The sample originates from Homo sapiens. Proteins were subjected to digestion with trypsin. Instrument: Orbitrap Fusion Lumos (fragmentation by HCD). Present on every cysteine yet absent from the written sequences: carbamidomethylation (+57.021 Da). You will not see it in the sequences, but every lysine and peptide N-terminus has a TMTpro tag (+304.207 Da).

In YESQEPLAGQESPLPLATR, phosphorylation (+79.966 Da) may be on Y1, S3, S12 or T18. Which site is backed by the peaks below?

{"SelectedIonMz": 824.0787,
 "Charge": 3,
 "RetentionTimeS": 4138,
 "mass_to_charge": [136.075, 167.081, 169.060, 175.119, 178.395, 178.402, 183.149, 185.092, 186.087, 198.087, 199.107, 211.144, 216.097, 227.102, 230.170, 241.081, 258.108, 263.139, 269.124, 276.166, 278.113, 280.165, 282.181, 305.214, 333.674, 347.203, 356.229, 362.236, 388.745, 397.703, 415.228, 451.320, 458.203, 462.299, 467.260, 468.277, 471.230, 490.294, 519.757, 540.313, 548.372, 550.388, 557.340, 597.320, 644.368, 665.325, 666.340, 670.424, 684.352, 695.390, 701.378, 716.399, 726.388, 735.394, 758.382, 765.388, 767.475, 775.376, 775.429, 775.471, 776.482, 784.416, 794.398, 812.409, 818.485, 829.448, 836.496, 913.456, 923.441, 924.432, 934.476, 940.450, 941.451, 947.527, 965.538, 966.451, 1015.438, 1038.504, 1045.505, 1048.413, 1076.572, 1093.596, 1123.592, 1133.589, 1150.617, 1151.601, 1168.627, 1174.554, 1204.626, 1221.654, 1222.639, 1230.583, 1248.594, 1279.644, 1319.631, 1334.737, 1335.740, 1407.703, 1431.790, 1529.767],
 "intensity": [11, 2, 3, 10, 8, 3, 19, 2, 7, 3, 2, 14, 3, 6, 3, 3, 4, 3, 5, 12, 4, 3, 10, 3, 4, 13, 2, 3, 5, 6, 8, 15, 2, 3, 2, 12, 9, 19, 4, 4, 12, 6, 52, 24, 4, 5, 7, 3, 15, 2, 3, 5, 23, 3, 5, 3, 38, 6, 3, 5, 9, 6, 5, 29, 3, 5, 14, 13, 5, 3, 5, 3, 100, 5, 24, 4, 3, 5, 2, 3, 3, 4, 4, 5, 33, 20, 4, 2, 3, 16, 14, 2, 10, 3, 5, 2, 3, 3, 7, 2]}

site: S12 | peptide: YESQEPLAGQES[Phospho]PLPLATR. Fits S12, not T18: y3 at 347.203, y5 at 557.340 and y7 at 767.475. There is a fit between b3 at 684.352, b4 at 812.409 and b5 at 941.451 and S12, and none between b3 at 684.352, b4 at 812.409 and b5 at 941.451 and S3. The observation of b2 at 597.320, b4 at 812.409 and b5 at 941.451 is consistent with S12 and inconsistent with Y1.

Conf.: 0.99
Matched peaks:
* 136.075 = imm. Y
* 175.119 = y1
* 183.149 = internal PL-28
* 186.087 = internal GQ
* 198.087 = internal SQ-18
* 199.107 = internal EP-28
* 211.144 = internal PL
* 216.097 = internal SQ
* 227.102 = internal EP
* 258.108 = internal QE
* 276.166 = y2
* 282.181 = internal PLA
* 305.214 = tag ion
* 347.203 = y3
* 467.260 = internal PLAGQ
* 468.277 = b1
* 540.313 = y5-17
* 557.340 = y5
* 597.320 = b2
* 666.340 = b3-18
* 670.424 = y6
* 684.352 = b3
* 716.399 = y14-98^2
* 765.388 = y14^2
* 767.475 = y7
* 784.416 = a4
* 794.398 = b4-18
* 812.409 = b4
* 836.496 = y8-98
* 913.456 = a5
* 923.441 = b5-18
* 924.432 = b5-17
* 934.476 = y8
* 941.451 = b5
* 965.538 = y9-98
* 1038.504 = b6
* 1045.505 = y9-18
* 1093.596 = y10-98
* 1150.617 = y11-98
* 1174.554 = y10-17
* 1221.654 = y12-98
* 1230.583 = y11-18
* 1248.594 = y11
* 1279.644 = b9
* 1319.631 = y12
* 1334.737 = y13-98
* 1335.740 = y13-98 13C
* 1407.703 = b10
* 1431.790 = y14-98
* 1529.767 = y14